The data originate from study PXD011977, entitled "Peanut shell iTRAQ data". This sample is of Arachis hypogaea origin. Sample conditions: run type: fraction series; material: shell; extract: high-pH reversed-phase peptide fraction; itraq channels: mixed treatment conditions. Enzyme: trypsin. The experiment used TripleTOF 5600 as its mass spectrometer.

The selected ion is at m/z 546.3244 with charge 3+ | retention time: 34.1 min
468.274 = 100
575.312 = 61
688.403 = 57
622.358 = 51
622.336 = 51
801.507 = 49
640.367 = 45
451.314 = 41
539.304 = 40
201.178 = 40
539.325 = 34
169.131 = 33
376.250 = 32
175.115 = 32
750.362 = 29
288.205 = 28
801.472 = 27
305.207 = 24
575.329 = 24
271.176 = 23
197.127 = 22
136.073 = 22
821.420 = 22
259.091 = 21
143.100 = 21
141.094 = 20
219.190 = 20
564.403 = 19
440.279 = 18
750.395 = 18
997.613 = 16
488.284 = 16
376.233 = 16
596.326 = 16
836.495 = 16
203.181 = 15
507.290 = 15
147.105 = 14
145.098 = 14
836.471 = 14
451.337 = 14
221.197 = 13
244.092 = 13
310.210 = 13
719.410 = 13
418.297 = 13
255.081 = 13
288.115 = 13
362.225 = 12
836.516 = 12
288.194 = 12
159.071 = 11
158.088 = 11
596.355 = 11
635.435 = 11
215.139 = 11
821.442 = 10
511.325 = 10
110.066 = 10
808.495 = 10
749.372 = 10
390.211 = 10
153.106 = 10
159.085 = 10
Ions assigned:
  271.18 y2-NH3
  288.21 y2
  310.21 internal PVL
  440.28 a1
  468.27 b1
  488.28 y4
  511.33 a2
  539.30 b2
  575.31 y5
  622.36 b3-H2O
  640.37 b3
  688.40 y6
  719.41 b4-H2O
  801.47 y7
  836.47 b5
  997.61 y9
First choice: [+304.2054]-YATPVLLSAEIR (prob. 0.99)
Molecular formula: C68[13C]7H125N18[15N]O21
Mass error: +0.7 ppm
Bonds covered: 8 of 11
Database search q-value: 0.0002
Species: Arachis hypogaea